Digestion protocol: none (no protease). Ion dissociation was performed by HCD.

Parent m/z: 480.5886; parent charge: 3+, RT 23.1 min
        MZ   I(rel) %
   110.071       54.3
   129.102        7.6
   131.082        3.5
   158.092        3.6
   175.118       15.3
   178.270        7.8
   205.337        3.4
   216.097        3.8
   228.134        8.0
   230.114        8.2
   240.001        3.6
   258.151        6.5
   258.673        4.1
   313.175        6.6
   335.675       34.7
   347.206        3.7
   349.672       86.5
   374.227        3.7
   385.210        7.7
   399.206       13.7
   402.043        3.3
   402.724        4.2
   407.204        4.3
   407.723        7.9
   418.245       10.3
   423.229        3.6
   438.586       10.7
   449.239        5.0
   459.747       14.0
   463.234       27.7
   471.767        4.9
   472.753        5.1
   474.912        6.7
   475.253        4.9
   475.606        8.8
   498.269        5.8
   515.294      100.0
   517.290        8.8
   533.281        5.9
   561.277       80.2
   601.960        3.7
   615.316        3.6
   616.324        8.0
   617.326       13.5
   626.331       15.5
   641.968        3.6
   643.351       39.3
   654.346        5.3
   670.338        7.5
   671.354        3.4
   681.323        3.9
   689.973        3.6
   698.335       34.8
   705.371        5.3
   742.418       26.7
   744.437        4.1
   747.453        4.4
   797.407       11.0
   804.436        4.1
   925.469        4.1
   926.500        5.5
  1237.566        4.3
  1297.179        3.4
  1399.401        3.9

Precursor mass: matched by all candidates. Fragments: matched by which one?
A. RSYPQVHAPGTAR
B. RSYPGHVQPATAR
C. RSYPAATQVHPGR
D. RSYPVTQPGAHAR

RSYPGHVQPATAR, listed as B. Tally of matched b and y ions: 4 for A, 16 for B, 3 for C and 3 for D.

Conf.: 0.99
Annotation: {"y1 +R": 175.118, "y3 +TA": 347.206, "y4 +A": 418.245, "y5 +P": 515.294, "y5^2": 258.151, "y6 +Q": 643.351, "y7 +V": 742.418, "y10^2 +PGH": 517.290, "b3 +RSY": 407.204, "b5 +PG": 561.277, "b6 +H": 698.335, "b6^2": 349.672, "b7 +V": 797.407, "b7^2": 399.206, "b8 +Q": 925.469, "b8^2": 463.234, "y1-17": 158.092, "y5-17": 498.269, "y6-17": 626.331, "y6-18^2": 313.175, "y9-18^2": 459.747, "a5": 533.281, "a6": 670.338, "precursor-17^3": 474.912, "internal VQ": 228.134, "internal PGHVQP": 616.324, "H immonium": 110.071}